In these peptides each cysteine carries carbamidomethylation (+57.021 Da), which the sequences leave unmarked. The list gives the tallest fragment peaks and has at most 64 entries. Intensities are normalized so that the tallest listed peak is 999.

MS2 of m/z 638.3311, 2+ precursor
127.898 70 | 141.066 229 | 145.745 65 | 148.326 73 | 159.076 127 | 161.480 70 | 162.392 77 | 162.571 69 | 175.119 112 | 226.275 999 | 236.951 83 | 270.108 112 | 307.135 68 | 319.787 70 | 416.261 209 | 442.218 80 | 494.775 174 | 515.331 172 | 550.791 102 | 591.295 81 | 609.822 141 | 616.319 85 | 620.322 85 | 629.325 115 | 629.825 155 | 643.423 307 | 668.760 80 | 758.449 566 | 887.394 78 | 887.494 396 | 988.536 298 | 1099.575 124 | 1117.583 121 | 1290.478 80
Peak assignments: b2-H2O = 141.066; b2 = 159.076; y1 = 175.119; b3-H2O = 270.108; y3 = 416.261; y8++ = 494.775; y4 = 515.331; y10++ = 609.822; prec-H2O++ = 629.325; prec-NH3++ = 629.825; y5 = 643.423; y6 = 758.449; y7 = 887.494; y8 = 988.536; y9-H2O = 1099.575; y9 = 1117.583
Suggested sequence: GTETEDKVQLR, very strong
PTMs: none | Elemental formula: C52H90N16O21 | Share of listed intensity explained: 59% | Bonds covered: 9 of 10 | Species: Chlamydomonas reinhardtii | Measured neutral mass: 1274.648 Da | Residues whose order the peaks leave open: Q9-L10

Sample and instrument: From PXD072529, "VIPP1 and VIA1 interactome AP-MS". Organisms in this study: Synechocystis sp. PCC 6803 and Chlamydomonas reinhardtii. Experimental condition: extract: co-immunoprecipitation eluate, in-gel trypsin digest. Digest: trypsin. Dissociation method: HCD.